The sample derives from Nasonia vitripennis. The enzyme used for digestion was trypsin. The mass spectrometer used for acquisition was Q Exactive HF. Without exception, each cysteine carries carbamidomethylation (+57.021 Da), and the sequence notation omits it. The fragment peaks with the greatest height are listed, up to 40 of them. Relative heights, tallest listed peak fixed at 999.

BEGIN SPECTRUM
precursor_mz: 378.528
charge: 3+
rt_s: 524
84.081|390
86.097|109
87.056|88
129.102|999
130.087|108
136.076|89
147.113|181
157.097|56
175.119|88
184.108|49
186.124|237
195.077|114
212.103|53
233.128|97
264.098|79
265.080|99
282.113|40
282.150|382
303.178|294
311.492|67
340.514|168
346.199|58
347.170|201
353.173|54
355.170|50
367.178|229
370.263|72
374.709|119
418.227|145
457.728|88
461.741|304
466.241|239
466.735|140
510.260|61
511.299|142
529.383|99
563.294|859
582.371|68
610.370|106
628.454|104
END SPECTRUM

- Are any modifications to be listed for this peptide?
  Negative.

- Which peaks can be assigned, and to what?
  175.12 y1+ +R
303.18 y3+ +GA
466.24 y4+ +Y
563.29 y5+ +P
282.15 y5++
346.20 y6++ +K
374.71 y7++ +G
418.23 y8++ +S
461.74 y9++ +S
340.51 y10+++ +P
212.10 b2+ +NP
195.08 b2-NH3+
87.06 a1+
184.11 a2+
186.12 int. GK
84.08 Imm-K-NH3
136.08 Imm-Y

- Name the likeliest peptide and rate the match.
  1. NPSSGKPYGAR (confidence 99%)